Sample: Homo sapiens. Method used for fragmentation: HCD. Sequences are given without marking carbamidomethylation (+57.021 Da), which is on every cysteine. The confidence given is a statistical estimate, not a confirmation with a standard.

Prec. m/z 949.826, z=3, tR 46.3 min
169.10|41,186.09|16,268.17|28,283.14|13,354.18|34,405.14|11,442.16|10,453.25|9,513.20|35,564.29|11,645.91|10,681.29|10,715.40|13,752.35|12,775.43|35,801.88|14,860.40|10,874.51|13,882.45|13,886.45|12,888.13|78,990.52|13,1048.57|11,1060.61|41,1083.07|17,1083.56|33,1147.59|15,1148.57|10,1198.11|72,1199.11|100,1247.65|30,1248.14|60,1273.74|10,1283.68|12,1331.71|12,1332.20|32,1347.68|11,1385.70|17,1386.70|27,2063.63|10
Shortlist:
#1 ANPAVTEANGHIHFDNVSVVSLQDGKK	fairly high, 90%
Mods: none
Chemical formula: C123H195N37O41
Monoisotopic mass: 2846.4311 Da
Intensity explained: 53%
Source protein: Metal cation symporter ZIP8 (SLC39A8, Q9C0K1)
Organism: Homo sapiens
Precursor neutral mass: 2846.456 Da
Order not shown by the fragments: A1-N2, A8-N9, G10-V17, S18-V19, S21-K27
Fragment matches:
775.43  y7
874.51  y8
1060.61  y10
990.52  y18(2+)
1083.07  y20(2+)
1147.59  y21(2+)
1198.11  y22(2+)
1247.65  y23(2+)
888.13  y25(3+)
186.09  b2
283.14  b3
354.18  b4
453.25  b5
268.17  internal PAV
1083.56  y20(2+)+i
1248.14  y23(2+)+i